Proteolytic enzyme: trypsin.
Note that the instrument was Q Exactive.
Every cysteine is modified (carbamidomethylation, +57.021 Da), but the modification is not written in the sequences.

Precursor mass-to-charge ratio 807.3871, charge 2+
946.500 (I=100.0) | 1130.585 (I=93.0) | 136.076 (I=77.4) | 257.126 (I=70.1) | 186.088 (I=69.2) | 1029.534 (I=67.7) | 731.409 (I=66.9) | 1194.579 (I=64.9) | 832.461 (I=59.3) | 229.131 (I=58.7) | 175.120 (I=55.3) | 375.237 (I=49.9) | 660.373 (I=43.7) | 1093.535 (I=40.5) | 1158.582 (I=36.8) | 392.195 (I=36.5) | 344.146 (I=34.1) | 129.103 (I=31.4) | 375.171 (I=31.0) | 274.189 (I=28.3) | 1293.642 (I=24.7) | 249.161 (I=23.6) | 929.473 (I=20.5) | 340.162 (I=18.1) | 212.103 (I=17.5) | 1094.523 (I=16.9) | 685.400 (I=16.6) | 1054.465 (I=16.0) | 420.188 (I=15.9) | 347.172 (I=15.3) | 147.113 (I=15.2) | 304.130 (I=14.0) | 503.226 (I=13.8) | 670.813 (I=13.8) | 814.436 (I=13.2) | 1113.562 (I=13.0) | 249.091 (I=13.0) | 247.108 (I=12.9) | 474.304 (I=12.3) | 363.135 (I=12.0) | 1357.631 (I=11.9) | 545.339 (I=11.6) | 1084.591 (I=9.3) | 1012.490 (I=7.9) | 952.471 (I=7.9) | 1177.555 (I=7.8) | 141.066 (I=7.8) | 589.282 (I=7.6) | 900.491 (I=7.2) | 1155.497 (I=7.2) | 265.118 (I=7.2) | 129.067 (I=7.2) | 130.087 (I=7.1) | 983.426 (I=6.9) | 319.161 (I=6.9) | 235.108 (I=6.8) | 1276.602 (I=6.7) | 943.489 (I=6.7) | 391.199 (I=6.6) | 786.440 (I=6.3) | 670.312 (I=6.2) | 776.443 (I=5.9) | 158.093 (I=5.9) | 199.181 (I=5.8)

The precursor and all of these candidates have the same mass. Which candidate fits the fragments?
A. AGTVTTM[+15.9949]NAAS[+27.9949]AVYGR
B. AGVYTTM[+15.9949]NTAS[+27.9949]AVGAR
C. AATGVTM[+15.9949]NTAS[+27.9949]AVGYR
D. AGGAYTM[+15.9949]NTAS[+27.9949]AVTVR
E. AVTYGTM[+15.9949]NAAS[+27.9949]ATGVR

The peptide is AGGAYTM[+15.9949]NTAS[+27.9949]AVTVR (D). Matched ions (b and y): 2 for A, 3 for B, 2 for C, 16 for D and 2 for E.

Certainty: 0.90
Assignments: b2 (129.067), imm Y (136.076), a3 (158.093), y1 (175.120), b3 (186.088), a4 (229.131), int(AY) (235.108), int(YT-H2O) (247.108), int(TM[+15.9949]) (249.091), b4 (257.126), int(YT) (265.118), y2 (274.189), int(TM[+15.9949]N) (363.135), y3 (375.237), a5 (392.195), b5 (420.188), y4 (474.304), b6-H2O (503.226), y5 (545.339), y11-NH3²⁺ (589.282), y6 (660.373), y12-H2O²⁺ (670.312), y12-NH3²⁺ (670.813), y7 (731.409), y8-H2O (814.436), y8 (832.461), y9-NH3 (929.473), y9 (946.500), y10-CH4SO (1029.534), y10 (1093.535), y11-CH4SO (1130.585), y11-NH3 (1177.555), y11 (1194.579), y12-CH4SO (1293.642), y12 (1357.631)